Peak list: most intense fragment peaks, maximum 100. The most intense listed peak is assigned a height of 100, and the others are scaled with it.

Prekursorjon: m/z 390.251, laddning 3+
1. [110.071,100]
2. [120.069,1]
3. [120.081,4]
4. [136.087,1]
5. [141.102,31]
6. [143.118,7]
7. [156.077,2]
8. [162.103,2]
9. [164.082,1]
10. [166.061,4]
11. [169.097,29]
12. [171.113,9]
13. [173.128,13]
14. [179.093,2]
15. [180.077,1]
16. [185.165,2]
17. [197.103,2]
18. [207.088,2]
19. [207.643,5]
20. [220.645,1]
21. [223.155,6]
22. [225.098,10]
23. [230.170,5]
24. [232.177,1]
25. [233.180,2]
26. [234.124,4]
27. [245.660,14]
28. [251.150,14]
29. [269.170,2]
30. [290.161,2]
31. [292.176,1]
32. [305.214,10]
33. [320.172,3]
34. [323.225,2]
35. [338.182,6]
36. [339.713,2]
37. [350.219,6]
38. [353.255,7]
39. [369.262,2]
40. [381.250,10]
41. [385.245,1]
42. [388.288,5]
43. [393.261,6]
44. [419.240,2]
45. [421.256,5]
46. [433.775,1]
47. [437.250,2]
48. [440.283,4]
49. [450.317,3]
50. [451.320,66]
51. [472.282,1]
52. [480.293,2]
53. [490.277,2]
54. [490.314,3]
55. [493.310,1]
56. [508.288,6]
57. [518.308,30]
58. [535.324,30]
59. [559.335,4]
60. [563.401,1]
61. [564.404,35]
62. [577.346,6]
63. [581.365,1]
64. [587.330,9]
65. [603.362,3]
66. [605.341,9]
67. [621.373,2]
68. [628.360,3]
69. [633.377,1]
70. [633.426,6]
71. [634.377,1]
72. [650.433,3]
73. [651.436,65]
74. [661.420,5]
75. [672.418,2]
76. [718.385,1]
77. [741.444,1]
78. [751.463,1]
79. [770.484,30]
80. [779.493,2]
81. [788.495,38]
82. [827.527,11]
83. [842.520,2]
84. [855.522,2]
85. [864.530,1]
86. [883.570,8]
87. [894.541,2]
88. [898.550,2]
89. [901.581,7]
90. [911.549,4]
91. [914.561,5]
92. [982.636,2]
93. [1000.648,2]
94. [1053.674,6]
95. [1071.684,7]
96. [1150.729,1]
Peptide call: IGLPHSIK(tmtpro) (high)
Modifications: a TMTpro tag on K8
Formula: C48[13C]7H94N12[15N]2O13
Calculated mass: 1167.7300 Da
Share of listed intensity explained: 59%
Organism: Rattus norvegicus
Peak identities: 110.071 is H immonium | 143.118 is a2 | 171.113 is b2 | 197.103 is HS-CO internal | 207.088 is HS-H2O internal | 225.098 is HS internal | 305.214 is whole tag | 320.172 is HSI-H2O internal | 338.182 is HSI internal | 353.255 is a4 | 381.250 is b4 | 451.320 is y1 | 490.314 is a5 | 518.308 is b5 | 564.404 is y2 | 577.346 is a6 | 587.330 is b6-H2O | 605.341 is b6 | 633.426 is y3-H2O | 651.436 is y3 | 770.484 is y4-H2O | 788.495 is y4

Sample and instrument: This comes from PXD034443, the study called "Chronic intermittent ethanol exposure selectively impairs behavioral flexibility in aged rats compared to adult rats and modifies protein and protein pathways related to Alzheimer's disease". Sample origin: Rattus norvegicus. Conditions of this sample: material: hippocampus; time: young adult (8 weeks old at start); tmt mix: ethanol gavage and water gavage rats; fraction: 8. Digest: trypsin. These spectra were measured on Q Exactive HF.